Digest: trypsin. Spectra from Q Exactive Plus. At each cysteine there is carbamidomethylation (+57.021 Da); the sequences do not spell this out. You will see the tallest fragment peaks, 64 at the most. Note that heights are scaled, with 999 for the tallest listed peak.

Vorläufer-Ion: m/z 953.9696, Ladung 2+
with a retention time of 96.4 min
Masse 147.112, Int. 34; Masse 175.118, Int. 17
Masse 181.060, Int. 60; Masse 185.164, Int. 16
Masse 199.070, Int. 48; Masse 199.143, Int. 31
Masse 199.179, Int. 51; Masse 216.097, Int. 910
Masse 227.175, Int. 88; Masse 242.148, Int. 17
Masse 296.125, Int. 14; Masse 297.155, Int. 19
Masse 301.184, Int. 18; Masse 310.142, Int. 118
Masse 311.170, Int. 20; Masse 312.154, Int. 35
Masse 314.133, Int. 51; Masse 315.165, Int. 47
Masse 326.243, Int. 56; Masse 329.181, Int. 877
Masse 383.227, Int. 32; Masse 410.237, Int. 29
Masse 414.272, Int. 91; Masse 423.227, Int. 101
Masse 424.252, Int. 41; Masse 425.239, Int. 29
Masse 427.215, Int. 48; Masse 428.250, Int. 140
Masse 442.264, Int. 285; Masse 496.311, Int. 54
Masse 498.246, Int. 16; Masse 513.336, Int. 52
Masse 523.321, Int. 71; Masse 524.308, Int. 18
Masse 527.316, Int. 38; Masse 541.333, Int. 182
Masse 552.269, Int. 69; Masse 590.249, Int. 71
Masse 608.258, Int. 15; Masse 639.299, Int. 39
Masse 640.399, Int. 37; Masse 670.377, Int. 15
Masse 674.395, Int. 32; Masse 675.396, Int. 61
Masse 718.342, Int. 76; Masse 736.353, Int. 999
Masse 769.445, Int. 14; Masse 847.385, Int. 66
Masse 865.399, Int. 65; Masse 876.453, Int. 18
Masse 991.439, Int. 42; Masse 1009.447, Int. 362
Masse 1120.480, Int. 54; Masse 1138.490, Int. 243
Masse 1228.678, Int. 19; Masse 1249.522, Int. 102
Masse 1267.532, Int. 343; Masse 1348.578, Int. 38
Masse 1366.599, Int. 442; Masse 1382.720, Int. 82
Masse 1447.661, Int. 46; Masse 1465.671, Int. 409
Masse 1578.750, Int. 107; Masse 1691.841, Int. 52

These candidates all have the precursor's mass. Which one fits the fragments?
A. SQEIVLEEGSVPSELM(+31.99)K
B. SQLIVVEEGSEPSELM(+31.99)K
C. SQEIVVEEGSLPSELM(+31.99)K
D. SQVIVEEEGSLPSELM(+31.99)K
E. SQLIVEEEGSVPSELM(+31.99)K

B
Number of matched b and y ions: 9 for A, 20 for B, 8 for C, 11 for D and 15 for E.

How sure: 90%
Assigned peaks:
- 147.112: y1
- 310.142: y2
- 423.227: y3
- 552.269: y4
- 639.299: y5
- 736.353: y6
- 865.399: y7
- 1009.447: y9
- 1138.490: y10
- 1267.532: y11
- 1366.599: y12
- 1465.671: y13
- 1578.750: y14
- 1691.841: y15
- 216.097: b2
- 329.181: b3
- 442.264: b4
- 541.333: b5
- 640.399: b6
- 769.445: b7
- 718.342: y6-H2O
- 847.385: y7-H2O
- 991.439: y9-H2O
- 1120.480: y10-H2O
- 1249.522: y11-H2O
- 1348.578: y12-H2O
- 1447.661: y13-H2O
- 199.070: b2-NH3
- 311.170: b3-H2O
- 312.154: b3-NH3
- 424.252: b4-H2O
- 425.239: b4-NH3
- 523.321: b5-H2O
- 524.308: b5-NH3
- 301.184: a3
- 414.272: a4
- 513.336: a5
- 199.143: int(VV)
- 199.179: int(LI-CO)
- 227.175: int(LI)
- 242.148: int(QL)
- 296.125: int(SEP-H2O)
- 314.133: int(SEP)
- 326.243: int(LIV)
- 427.215: int(PSEL)
- 590.249: int(PSELM(+31.99))